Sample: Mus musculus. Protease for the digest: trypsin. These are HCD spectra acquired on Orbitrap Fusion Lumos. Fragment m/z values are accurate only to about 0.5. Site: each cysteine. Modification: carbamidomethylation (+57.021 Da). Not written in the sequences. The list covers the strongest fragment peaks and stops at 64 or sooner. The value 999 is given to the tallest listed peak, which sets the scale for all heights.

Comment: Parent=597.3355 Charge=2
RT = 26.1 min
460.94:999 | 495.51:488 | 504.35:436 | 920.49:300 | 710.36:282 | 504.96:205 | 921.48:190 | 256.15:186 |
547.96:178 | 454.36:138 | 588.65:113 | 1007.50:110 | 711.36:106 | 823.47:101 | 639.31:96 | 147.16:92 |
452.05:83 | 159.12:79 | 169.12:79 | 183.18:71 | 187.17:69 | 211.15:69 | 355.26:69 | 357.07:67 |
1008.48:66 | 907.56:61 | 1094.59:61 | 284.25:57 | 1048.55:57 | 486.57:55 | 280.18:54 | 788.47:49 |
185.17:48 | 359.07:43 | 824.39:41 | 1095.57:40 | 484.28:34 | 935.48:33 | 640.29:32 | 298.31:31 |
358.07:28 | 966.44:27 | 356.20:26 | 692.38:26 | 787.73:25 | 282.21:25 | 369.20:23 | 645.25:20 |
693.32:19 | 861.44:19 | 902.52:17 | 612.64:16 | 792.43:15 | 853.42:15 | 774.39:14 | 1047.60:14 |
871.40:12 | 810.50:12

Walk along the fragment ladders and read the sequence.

With a charge of 2+, the precursor at m/z 597.3355 amounts to 1192.656 Da as a neutral molecule.

Take water plus a proton (19.018) as the start and read the y series from the C-terminus:
y1 147.16: +128.14 = K/Q
y2 284.25: +137.09 = H
y3 355.26: +71.01 = A
y? 639.31: +284.05 = possibly F + H, or H + M(+15.99), or K/Q + R (order not shown)
y? 710.36: +71.05 = A
y? 823.47: +113.11 = L/I
y? 920.49: +97.02 = P
y? 1007.50: +87.01 = S
y? 1094.59: +87.09 = S
Difference between MH+ and the last y ion: 99.07 = V

b series read N-terminus first; origin at a proton (1.007):
b? 187.17: +186.16 = possibly W, or A + D, or E + G, or S + V (order not shown)
b? 484.28: +297.11 = possibly C(+57.02) + H (order not shown)
b? 1047.60: +563.32 = residues not identified by this step
From: last b ion; to: whole peptide (MH+ - H2O); difference: 128.05 = K/Q

These steps get as far as VSSPLA(284.05 Da)AH(K/Q), leaving the gaps open. Read L as L or I.

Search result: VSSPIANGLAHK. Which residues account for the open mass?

- NGL: calculated 284.148, observed 284.05
Calculated mass 1192.656 Da; observed 1192.656 Da.

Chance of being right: 99%
Assigned peaks:
* 147.16 = y1
* 159.12 = a2
* 169.12 = b2-H2O
* 187.17 = b2
* 256.15 = b3-H2O
* 284.25 = y2
* 355.26 = y3
* 460.94 = y9++
* 484.28 = b5
* 495.51 = y10-H2O++
* 504.35 = y10++
* 547.96 = y11++
* 588.65 = precursor-H2O++
* 639.31 = y6
* 640.29 = y6 isotope
* 692.38 = y7-H2O
* 710.36 = y7
* 711.36 = y7 isotope
* 823.47 = y8
* 824.39 = y8 isotope
* 920.49 = y9
* 921.48 = y9 isotope
* 1007.50 = y10
* 1008.48 = y10 isotope
* 1047.60 = b11
* 1094.59 = y11
* 1095.57 = y11 isotope